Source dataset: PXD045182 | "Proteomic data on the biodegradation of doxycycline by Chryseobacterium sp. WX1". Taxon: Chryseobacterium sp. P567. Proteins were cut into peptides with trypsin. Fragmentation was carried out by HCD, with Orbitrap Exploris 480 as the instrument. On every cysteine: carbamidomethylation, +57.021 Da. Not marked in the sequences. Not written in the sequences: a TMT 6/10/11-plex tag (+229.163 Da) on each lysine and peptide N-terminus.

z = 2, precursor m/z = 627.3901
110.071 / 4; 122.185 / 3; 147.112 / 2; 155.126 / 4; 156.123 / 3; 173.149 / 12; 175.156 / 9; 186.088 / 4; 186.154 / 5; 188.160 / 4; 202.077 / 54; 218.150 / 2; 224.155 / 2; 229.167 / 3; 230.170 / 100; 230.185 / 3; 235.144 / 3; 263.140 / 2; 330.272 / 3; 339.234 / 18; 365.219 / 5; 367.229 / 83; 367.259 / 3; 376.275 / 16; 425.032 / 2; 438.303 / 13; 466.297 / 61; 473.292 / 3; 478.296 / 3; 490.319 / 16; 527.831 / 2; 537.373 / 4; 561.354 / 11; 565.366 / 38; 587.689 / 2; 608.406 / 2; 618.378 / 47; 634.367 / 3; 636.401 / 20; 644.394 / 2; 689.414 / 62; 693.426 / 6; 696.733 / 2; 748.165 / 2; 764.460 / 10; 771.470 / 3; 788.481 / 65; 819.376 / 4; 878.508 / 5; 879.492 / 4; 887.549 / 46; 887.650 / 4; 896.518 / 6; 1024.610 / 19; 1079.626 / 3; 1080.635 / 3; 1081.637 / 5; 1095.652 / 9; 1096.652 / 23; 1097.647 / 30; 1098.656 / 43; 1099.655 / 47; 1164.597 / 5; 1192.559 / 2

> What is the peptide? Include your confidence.
HVVAGANK
Conf.: 0.99

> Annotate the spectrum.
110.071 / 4 [immonium H]; 122.185 / 3 [?]; 147.112 / 2 [?]; 155.126 / 4 [?]; 156.123 / 3 [?]; 173.149 / 12 [?]; 175.156 / 9 [?]; 186.088 / 4 [internal-AN]; 186.154 / 5 [?]; 188.160 / 4 [?]; 202.077 / 54 [?]; 218.150 / 2 [?]; 224.155 / 2 [?]; 229.167 / 3 [?]; 230.170 / 100 [tag ion]; 230.185 / 3 [?]; 235.144 / 3 [?]; 263.140 / 2 [?]; 330.272 / 3 [?]; 339.234 / 18 [a1]; 365.219 / 5 [?]; 367.229 / 83 [b1]; 367.259 / 3 [?]; 376.275 / 16 [y1]; 425.032 / 2 [?]; 438.303 / 13 [a2]; 466.297 / 61 [b2]; 473.292 / 3 [y2-NH3]; 478.296 / 3 [?]; 490.319 / 16 [y2]; 527.831 / 2 [?]; 537.373 / 4 [a3]; 561.354 / 11 [y3]; 565.366 / 38 [b3]; 587.689 / 2 [?]; 608.406 / 2 [a4]; 618.378 / 47 [y4]; 634.367 / 3 [?]; 636.401 / 20 [b4]; 644.394 / 2 [?]; 689.414 / 62 [y5]; 693.426 / 6 [b5]; 696.733 / 2 [?]; 748.165 / 2 [?]; 764.460 / 10 [b6]; 771.470 / 3 [?]; 788.481 / 65 [y6]; 819.376 / 4 [?]; 878.508 / 5 [b7]; 879.492 / 4 [?]; 887.549 / 46 [y7]; 887.650 / 4 [?]; 896.518 / 6 [?]; 1024.610 / 19 [?]; 1079.626 / 3 [?]; 1080.635 / 3 [?]; 1081.637 / 5 [?]; 1095.652 / 9 [?]; 1096.652 / 23 [?]; 1097.647 / 30 [?]; 1098.656 / 43 [?]; 1099.655 / 47 [?]; 1164.597 / 5 [?]; 1192.559 / 2 [?]

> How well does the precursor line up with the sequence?
Error in ppm: -0.1 (calculated m/z 627.3902).

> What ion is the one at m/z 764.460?
m/z 764.460, ion b6, the first 6 residues (HVVAGA), charge 1+.